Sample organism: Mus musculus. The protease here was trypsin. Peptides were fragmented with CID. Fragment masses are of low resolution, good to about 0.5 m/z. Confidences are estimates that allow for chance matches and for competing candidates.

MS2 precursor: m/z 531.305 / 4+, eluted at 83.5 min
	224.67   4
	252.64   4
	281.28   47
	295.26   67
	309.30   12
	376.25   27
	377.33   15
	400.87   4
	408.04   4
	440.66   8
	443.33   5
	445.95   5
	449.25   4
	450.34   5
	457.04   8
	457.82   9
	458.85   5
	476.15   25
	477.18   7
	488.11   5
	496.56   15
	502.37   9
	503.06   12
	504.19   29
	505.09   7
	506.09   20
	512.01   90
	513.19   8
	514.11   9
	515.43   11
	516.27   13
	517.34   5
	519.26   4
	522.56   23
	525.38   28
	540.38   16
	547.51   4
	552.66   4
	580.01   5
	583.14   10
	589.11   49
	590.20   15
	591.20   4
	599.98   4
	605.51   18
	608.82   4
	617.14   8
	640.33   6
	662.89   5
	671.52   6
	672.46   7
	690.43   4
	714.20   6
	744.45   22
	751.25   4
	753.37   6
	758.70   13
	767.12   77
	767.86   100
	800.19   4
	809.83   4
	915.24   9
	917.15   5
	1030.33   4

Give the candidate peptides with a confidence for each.
[TMT6plex]-M[Oxidation]VIPGGIDVNTYLQK[TMT6plex] (confidence 99%)

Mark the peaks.
767.86 → y12^2+
295.26 → b3^2+
589.11 → b3
504.19 → y2
376.25 → y1
476.15 → b2
744.45 → b12-H2O^2+
605.51 → y8^2+
590.20 → b3 iso1
309.30 → y3^2+
617.14 → y3
477.18 → b2 iso1
505.09 → y2 iso1
753.37 → b12^2+
690.43 → y10^2+
252.64 → y2^2+
809.83 → b13^2+